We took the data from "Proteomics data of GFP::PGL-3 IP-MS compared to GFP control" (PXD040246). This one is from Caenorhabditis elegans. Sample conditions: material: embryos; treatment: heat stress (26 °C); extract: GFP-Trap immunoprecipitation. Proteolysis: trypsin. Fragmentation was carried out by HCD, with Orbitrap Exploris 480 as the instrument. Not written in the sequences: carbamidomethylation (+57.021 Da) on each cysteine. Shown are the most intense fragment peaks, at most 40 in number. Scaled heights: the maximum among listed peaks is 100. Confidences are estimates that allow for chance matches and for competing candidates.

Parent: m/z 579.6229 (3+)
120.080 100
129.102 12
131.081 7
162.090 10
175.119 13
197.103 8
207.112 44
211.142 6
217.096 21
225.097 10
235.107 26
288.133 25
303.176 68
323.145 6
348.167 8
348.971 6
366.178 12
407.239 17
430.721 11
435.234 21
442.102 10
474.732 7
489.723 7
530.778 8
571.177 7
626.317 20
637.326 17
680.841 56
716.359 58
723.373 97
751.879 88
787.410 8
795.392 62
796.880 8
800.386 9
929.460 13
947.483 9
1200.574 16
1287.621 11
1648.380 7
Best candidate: FSAASSTRPITEADQR
Estimated confidence: near certain, 99%
Could also be: n/a
Formula: C72H117N23O27
Calculated monoisotopic mass: 1735.8489 Da
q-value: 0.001
Protein match: protein kinase C (pkn-1, A0A4V0ILM7)
Matched peaks:
120.080 100 imm F
129.102 12 unassigned
131.081 7 unassigned
162.090 10 unassigned
175.119 13 y1
197.103 8 unassigned
207.112 44 a2
211.142 6 int(PI)
217.096 21 b2-H2O
225.097 10 unassigned
235.107 26 b2
288.133 25 b3-H2O
303.176 68 y2
323.145 6 unassigned
348.167 8 unassigned
348.971 6 unassigned
366.178 12 unassigned
407.239 17 unassigned
430.721 11 unassigned
435.234 21 unassigned
442.102 10 unassigned
474.732 7 unassigned
489.723 7 unassigned
530.778 8 unassigned
571.177 7 unassigned
626.317 20 unassigned
637.326 17 y11^2
680.841 56 y12^2
716.359 58 y13^2
723.373 97 unassigned
751.879 88 y14^2
787.410 8 unassigned
795.392 62 y15^2
796.880 8 unassigned
800.386 9 unassigned
929.460 13 y8
947.483 9 unassigned
1200.574 16 unassigned
1287.621 11 unassigned
1648.380 7 unassigned